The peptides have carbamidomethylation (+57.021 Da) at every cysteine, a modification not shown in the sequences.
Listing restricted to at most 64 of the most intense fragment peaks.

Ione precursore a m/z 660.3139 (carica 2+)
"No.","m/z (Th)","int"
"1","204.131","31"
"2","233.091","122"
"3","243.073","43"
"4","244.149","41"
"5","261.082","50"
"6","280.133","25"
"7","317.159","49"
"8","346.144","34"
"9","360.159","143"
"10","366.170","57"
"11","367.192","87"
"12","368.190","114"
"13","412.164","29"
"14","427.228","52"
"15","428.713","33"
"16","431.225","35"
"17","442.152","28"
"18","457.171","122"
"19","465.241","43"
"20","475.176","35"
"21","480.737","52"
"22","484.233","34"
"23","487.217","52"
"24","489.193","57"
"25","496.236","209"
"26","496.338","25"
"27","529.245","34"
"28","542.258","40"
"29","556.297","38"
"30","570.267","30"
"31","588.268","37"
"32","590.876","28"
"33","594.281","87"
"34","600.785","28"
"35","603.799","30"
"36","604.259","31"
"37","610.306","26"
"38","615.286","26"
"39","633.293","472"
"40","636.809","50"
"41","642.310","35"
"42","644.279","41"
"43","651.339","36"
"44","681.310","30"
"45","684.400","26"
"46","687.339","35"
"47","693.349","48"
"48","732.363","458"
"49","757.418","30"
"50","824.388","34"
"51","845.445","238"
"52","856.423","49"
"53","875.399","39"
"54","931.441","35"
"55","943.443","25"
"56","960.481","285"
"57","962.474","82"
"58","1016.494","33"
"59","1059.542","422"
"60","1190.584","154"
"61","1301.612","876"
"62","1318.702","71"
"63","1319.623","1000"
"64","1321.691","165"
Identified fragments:
| m/z | ion |
|---|---|
| 204.131 | y(2) |
| 233.091 | a(2) |
| 317.159 | y(5)^2+ |
| 346.144 | int. MVD |
| 360.159 | b(3) |
| 367.192 | y(3) |
| 457.171 | b(4)-H2O |
| 465.241 | int. DIVH |
| 475.176 | b(4) |
| 480.737 | y(8)^2+ |
| 496.236 | y(4) |
| 570.267 | b(5)-H2O |
| 588.268 | b(5) |
| 615.286 | y(5)-H2O |
| 633.293 | y(5) |
| 687.339 | b(6) |
| 732.363 | y(6) |
| 824.388 | b(7) |
| 845.445 | y(7) |
| 943.443 | y(8)-NH3 |
| 960.481 | y(8) |
| 1059.542 | y(9) |
| 1190.584 | y(10) |
| 1319.623 | precursor |
Top candidate: EMVDIVHEYGK
Match confidence: confident
PTMs: none
Chemical formula: C58H90N14O19S
Calculated monoisotopic mass: 1318.6227 Da
Error: -7.2 ppm
Explained intensity: 61%
Cleavages seen: 9 of 10
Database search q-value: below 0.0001
Neutral mass: 1318.613 Da
Stretches of unproven order: G10-K11

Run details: The proteins had been digested by trypsin.